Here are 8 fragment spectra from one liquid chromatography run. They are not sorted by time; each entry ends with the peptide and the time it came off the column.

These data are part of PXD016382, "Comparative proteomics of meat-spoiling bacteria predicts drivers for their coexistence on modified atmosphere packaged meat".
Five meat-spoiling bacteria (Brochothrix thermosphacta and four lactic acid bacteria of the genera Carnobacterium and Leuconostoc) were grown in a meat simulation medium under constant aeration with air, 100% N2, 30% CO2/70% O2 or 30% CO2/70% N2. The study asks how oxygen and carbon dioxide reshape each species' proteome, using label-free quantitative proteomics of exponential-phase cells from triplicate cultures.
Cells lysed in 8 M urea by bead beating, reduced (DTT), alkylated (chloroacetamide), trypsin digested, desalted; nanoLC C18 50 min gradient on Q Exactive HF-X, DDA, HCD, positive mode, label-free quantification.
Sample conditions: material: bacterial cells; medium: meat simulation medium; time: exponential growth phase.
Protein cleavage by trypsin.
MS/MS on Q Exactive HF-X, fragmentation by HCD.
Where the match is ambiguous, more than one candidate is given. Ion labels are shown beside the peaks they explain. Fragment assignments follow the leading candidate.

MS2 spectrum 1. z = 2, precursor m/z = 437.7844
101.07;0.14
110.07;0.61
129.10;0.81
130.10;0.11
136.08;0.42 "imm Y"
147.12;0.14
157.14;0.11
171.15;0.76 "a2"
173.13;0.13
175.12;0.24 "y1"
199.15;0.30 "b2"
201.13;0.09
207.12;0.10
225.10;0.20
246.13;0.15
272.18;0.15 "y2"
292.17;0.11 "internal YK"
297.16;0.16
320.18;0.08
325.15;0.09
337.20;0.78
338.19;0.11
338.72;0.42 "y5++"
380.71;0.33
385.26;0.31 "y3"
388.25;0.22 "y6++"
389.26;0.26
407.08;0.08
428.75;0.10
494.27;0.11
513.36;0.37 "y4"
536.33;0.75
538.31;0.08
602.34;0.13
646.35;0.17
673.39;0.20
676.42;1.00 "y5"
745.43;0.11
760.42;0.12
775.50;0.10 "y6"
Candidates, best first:
1. VVYKIPR (0.99)
RT (min): 33.7

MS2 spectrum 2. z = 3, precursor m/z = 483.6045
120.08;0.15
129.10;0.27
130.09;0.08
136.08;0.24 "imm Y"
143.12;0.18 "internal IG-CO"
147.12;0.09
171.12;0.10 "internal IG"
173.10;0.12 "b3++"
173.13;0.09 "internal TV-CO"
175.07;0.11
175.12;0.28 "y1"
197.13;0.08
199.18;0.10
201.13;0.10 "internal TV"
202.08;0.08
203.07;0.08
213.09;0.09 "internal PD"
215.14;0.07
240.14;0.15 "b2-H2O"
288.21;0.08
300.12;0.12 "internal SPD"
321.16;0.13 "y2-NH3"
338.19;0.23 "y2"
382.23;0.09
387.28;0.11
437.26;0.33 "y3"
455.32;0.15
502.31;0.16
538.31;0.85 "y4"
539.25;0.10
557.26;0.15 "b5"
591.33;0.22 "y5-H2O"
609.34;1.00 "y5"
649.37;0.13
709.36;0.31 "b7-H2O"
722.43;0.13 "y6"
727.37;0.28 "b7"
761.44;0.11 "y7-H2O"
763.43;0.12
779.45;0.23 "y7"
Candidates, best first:
1. EKSPDIGLATVYR (0.99)
RT (min): 43.2

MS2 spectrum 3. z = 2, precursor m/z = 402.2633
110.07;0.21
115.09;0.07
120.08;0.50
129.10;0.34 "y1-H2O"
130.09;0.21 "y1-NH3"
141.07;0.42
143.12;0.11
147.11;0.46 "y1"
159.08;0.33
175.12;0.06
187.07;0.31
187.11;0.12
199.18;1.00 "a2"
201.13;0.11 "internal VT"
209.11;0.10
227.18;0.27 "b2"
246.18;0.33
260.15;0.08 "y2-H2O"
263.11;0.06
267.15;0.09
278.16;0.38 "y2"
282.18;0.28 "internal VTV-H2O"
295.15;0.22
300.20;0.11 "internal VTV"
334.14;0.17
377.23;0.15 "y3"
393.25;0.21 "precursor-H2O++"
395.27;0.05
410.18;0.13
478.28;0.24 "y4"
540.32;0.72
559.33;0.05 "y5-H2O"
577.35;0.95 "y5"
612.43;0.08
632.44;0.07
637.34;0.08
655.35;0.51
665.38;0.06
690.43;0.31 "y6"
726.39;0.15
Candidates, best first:
1. IIVTVMK (0.99)
RT (min): 42.7

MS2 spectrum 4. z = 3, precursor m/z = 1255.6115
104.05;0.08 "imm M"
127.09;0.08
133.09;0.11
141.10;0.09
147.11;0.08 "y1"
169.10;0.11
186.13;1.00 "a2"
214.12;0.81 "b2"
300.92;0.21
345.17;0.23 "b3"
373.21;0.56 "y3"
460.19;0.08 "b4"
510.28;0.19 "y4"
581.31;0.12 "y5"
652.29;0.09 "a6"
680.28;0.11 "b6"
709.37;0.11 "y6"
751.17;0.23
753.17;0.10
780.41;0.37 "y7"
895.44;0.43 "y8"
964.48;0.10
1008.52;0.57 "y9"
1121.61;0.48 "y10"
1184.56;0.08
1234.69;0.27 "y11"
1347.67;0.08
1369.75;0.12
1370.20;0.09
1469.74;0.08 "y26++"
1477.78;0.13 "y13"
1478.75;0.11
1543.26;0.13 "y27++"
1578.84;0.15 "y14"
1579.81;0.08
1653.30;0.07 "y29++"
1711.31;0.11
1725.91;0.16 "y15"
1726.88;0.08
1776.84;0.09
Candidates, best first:
1. NVMDGYFDNSGYHLNVNVFTNELLLDAQAHPEK (0.99)
RT (min): 61.7

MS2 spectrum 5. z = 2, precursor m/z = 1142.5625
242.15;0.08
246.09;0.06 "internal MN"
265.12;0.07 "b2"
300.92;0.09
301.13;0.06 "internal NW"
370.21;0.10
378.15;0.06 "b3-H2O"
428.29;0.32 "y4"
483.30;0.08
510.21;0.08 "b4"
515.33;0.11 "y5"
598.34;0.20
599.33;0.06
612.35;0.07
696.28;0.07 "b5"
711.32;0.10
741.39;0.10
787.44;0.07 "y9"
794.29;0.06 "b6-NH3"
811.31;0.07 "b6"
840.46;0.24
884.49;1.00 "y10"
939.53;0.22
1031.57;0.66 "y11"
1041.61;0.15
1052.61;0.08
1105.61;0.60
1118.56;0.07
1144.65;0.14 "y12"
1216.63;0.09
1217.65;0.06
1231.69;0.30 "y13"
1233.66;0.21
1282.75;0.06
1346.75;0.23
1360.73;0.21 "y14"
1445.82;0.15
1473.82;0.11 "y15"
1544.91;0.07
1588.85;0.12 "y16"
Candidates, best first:
1. YTMNWDLESIFPGGSASPALK (0.99)
RT (min): 63.5

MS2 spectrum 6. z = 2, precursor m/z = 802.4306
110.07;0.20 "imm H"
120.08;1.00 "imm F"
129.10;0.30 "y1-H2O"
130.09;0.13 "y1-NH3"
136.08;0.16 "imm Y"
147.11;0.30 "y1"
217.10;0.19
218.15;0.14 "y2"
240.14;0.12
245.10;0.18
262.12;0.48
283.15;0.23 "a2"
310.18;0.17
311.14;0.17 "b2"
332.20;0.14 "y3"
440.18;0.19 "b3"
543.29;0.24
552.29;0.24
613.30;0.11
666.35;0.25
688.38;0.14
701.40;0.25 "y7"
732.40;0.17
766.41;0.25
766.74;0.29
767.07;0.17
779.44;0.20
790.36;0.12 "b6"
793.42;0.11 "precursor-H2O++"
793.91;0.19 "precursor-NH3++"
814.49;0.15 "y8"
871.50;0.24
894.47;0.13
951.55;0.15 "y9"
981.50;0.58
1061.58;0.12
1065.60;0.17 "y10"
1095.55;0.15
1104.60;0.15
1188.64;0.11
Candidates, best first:
1. FYEVNHIANLANAK (0.99)
RT (min): 44.4

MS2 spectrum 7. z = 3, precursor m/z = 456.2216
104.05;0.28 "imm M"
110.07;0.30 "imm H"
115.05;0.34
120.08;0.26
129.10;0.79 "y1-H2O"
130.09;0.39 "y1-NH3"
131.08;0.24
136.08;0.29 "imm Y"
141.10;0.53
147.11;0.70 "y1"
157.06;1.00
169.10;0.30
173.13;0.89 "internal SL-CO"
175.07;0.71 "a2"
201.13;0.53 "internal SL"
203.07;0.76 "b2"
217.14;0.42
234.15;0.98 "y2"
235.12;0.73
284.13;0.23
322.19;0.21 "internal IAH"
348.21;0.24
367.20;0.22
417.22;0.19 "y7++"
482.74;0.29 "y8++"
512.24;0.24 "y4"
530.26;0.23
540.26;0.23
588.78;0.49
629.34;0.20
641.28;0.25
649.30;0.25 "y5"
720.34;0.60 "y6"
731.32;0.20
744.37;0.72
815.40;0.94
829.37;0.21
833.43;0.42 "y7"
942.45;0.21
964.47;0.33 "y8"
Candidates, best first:
1. SDSLMIAHYDSK (0.99)
RT (min): 39.0

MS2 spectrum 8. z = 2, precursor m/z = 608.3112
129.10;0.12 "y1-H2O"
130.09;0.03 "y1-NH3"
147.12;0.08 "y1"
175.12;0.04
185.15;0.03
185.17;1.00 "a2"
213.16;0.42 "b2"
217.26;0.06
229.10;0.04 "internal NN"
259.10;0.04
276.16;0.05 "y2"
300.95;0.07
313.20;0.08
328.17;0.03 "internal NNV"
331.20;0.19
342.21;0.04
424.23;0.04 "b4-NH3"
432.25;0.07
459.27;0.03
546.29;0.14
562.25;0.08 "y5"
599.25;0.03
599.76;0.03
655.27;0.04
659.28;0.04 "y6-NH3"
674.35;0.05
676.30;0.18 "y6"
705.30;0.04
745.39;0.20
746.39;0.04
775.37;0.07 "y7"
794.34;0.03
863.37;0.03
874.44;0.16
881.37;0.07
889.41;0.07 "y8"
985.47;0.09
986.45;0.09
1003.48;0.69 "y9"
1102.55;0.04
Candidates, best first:
1. VLNNVNGNDEK (0.99)
Likely interfering peptide: LVEEAQNTPSK, 2+, precursor 608.32. Ions: y3 331.20, b3 342.21, y4 432.25, y6 674.35, y7 745.39, y8 874.44, y10 1102.55
RT (min): 25.7